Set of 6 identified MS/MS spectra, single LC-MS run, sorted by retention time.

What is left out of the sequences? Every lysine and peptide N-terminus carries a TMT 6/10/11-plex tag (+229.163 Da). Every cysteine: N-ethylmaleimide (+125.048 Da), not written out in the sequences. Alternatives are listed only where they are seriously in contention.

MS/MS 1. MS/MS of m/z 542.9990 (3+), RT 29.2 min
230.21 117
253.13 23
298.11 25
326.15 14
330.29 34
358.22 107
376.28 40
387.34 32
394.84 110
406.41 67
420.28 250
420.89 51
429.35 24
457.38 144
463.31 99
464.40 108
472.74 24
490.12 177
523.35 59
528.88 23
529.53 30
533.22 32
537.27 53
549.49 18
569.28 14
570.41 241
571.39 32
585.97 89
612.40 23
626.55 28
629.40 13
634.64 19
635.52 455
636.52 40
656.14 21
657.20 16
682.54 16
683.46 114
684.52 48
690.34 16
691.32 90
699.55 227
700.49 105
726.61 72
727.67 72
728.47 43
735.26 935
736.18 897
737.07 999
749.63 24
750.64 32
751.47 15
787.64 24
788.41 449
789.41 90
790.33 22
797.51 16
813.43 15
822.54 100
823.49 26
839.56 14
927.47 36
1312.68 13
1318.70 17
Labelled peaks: 376.28 -> y1 | 463.31 -> y2 | 691.32 -> y3 | 788.41 -> y4 | 394.84 -> y4++ | 472.74 -> y5++ | 529.53 -> y6++ | 585.97 -> y7++ | 635.52 -> y8++ | 358.22 -> b1 | 457.38 -> b2 | 570.41 -> b3 | 683.46 -> b4 | 839.56 -> b5 | 420.28 -> b5++ | 927.47 -> y5-NH3 | 822.54 -> b5-NH3 | 330.29 -> a1 | 429.35 -> a2 | 571.39 -> b3 M+1 | 684.52 -> b4 M+1 | 789.41 -> y4 M+1 | 823.49 -> b5-NH3 M+1
Sequences that fit:
#1 QVLIRPCSK (very high, 99%)
Observed mass: 1625.975 Da

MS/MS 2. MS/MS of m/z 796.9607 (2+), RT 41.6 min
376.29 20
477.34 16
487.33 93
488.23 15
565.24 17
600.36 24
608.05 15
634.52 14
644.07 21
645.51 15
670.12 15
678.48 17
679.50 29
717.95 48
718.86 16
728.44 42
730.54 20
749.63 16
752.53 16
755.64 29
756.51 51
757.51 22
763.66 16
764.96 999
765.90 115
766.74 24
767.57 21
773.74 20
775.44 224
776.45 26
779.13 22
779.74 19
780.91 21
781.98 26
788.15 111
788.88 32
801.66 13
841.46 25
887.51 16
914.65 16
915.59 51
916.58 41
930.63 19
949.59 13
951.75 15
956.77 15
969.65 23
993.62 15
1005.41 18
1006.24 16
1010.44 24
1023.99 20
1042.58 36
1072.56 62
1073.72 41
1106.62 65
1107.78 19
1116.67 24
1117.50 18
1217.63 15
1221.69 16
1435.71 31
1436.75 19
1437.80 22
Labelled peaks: 376.29 -> y1 | 477.34 -> y2 | 1106.62 -> y7 | 487.33 -> b3 | 600.36 -> b4 | 728.44 -> b5 | 841.46 -> b6 | 969.65 -> b7 | 1116.67 -> b8 | 788.15 -> precursor-H2O++ | 488.23 -> b3 M+1 | 1107.78 -> y7 M+1 | 1117.50 -> b8 M+1
Sequences that fit:
#1 AADLQIQM(ox)TK (high, 90%)
Observed mass: 1591.907 Da

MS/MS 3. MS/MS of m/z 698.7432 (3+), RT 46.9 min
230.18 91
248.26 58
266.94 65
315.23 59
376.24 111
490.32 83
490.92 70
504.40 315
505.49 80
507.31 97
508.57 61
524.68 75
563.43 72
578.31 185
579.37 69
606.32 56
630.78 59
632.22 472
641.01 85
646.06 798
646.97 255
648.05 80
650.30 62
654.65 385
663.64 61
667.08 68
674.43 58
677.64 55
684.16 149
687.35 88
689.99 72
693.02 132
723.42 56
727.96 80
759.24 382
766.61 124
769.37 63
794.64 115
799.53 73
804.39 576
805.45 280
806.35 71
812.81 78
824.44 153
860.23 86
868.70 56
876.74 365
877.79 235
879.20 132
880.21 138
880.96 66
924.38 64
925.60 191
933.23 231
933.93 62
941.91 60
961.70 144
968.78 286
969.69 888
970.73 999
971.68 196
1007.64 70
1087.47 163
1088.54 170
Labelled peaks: 376.24 -> y1 | 507.31 -> y2 | 578.31 -> y3 | 804.39 -> y5 | 1087.47 -> y7 | 766.61 -> y9++ | 876.74 -> y11++ | 563.43 -> b3 | 650.30 -> b4 | 1007.64 -> b5 | 504.40 -> b5++ | 646.06 -> b7++ | 759.24 -> b9++ | 794.64 -> b10++ | 860.23 -> b11++ | 490.32 -> y2-NH3 | 632.22 -> b4-H2O | 315.23 -> a1 | 693.02 -> precursor-H2O+++ | 579.37 -> y3 M+1 | 805.45 -> y5 M+1
Sequences that fit:
#1 LGYSKPWPEAMK (very high, 99%)
Observed mass: 2093.208 Da

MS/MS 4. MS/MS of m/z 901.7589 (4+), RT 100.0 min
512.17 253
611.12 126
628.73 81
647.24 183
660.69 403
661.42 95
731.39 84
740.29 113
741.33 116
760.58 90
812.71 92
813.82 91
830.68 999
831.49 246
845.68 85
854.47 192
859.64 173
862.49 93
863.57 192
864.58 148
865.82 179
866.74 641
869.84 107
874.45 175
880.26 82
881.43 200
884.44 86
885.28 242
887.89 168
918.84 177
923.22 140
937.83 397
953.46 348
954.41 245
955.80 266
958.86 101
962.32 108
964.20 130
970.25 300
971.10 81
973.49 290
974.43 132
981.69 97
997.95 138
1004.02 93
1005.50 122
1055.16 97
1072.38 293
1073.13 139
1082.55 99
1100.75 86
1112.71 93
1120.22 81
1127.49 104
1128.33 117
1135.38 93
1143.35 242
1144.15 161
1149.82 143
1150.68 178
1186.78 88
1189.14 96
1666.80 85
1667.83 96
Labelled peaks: 863.57 -> y5 | 611.12 -> y6++ | 660.69 -> y7++ | 830.68 -> y10++ | 970.25 -> y13++ | 647.24 -> y13+++ | 1072.38 -> y15++ | 955.80 -> y22+++ | 740.29 -> b4 | 854.47 -> b5 | 953.46 -> b6 | 937.83 -> b15++ | 973.49 -> b16++ | 1143.35 -> b19++ | 964.20 -> b16-H2O++ | 954.41 -> b6 M+1
Sequences that fit:
#1 FFTDNVPALVQGFHAAPQDVKPNYLK (high, 90%)
Observed mass: 3603.006 Da

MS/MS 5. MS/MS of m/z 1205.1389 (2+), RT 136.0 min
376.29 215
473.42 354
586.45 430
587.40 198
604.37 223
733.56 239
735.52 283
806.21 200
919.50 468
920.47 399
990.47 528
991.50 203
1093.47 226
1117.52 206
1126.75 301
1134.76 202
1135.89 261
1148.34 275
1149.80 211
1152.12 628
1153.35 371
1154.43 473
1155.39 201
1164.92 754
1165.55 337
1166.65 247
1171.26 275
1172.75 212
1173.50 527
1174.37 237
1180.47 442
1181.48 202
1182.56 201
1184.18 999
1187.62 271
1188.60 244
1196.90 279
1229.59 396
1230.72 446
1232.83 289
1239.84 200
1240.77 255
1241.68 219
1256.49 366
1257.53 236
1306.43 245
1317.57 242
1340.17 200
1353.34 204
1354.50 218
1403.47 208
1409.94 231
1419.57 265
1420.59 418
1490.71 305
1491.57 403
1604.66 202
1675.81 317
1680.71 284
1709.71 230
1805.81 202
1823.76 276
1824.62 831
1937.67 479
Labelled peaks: 376.29 -> y1 | 473.42 -> y2 | 586.45 -> y3 | 1093.47 -> y7 | 1256.49 -> y8 | 1419.57 -> y9 | 1490.71 -> y10 | 604.37 -> b4 | 735.52 -> b5 | 806.21 -> b6 | 919.50 -> b7 | 990.47 -> b8 | 1823.76 -> b14 | 1805.81 -> y13 or b14-H2O | 587.40 -> y3 M+1 | 991.50 -> b8 M+1 | 1257.53 -> y8 M+1
Sequences that fit:
#1 GFAVMALAYYNYDDLPK (very high, 99%)
Observed mass: 2408.263 Da

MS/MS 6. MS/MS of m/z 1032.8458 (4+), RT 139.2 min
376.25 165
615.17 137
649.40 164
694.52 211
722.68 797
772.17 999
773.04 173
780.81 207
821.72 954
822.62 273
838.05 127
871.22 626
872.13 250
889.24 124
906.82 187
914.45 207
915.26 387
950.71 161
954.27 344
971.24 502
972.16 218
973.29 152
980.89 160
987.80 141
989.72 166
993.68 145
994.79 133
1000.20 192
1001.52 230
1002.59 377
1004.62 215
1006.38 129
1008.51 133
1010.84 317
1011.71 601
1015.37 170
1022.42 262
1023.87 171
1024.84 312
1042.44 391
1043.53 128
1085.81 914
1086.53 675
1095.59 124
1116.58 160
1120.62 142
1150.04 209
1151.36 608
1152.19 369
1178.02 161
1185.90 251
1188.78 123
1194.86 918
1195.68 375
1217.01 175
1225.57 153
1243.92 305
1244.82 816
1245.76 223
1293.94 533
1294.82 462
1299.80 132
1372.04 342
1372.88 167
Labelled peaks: 376.25 -> y1 | 993.68 -> y13++ | 1085.81 -> y15++ | 1151.36 -> y16++ | 1194.86 -> y17++ | 1293.94 -> y19++ | 1372.04 -> y21++ | 987.80 -> b5 | 615.17 -> b7++ | 722.68 -> b10++ | 772.17 -> b11++ | 821.72 -> b12++ | 871.22 -> b13++ | 1023.87 -> b16++ | 1120.62 -> y5-H2O | 971.24 -> b15-H2O++
Sequences that fit:
#1 EKISALQSAGVVVSMSPAQLGTTIYKEFEK (high, 90%)
Observed mass: 4127.354 Da

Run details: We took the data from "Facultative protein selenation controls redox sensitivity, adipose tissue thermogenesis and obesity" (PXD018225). Species sampled: Mus musculus. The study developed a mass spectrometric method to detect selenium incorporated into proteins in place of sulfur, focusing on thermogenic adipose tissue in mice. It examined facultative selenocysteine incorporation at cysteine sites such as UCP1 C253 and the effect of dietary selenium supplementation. Proteins were digested with trypsin. MS/MS on LTQ Orbitrap Velos, fragmentation by CID. MS2 resolution: low (0.5 m/z tolerance).